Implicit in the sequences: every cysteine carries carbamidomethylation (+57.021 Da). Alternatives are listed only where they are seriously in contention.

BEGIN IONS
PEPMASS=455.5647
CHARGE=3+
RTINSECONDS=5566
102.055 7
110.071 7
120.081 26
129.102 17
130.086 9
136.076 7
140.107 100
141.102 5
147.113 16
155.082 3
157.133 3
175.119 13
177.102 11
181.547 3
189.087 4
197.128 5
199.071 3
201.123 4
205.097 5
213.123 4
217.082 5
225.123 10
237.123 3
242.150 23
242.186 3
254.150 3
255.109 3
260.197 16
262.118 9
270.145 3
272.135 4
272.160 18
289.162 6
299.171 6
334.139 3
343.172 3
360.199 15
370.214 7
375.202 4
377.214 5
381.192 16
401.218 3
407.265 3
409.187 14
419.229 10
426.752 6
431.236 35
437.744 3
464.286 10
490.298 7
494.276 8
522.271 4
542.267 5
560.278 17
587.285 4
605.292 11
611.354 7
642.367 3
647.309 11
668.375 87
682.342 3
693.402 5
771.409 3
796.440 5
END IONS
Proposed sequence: SK(+56.03)FADLSEAANR
Assignment confidence: 90%
PTMs: propionylation on K2; Chemical formula: C58H93N17O21; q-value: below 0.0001; Species: Homo sapiens; Measured neutral mass: 1363.672 Da; Order taken from the database: S1-K2, A4-D5
Ions assigned: Imm-E (102.055), Imm-F (120.081), y1+ (175.119), b4-NH3++ (237.123), b2-H2O+ (254.150), y2-NH3+ (272.135), b2+ (272.160), y2+ (289.162), int. FAD (334.139), y3-NH3+ (343.172), y3+ (360.199), b3-H2O+ (401.218), b3+ (419.229), y4+ (431.236), y5-H2O+ (542.267), y5+ (560.278), b5-H2O+ (587.285), b5+ (605.292), y6+ (647.309)

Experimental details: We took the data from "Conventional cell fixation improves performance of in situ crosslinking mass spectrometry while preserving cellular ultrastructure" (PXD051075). Species in the dataset: Escherichia coli and Homo sapiens. The study tests whether pre-fixing cells with 4% formaldehyde, optionally followed by Triton X-100 permeabilization, preserves cell structure and improves in situ protein labeling and crosslinking for crosslinking mass spectrometry. These runs are monovalent NHS-ester labeling experiments in A549 lung carcinoma cells, comparing live cells with formaldehyde-fixed and fixed plus permeabilized cells, to measure the percent of the proteome labeled. Digestion was done with trypsin. Instrument and fragmentation method: Orbitrap Eclipse, HCD.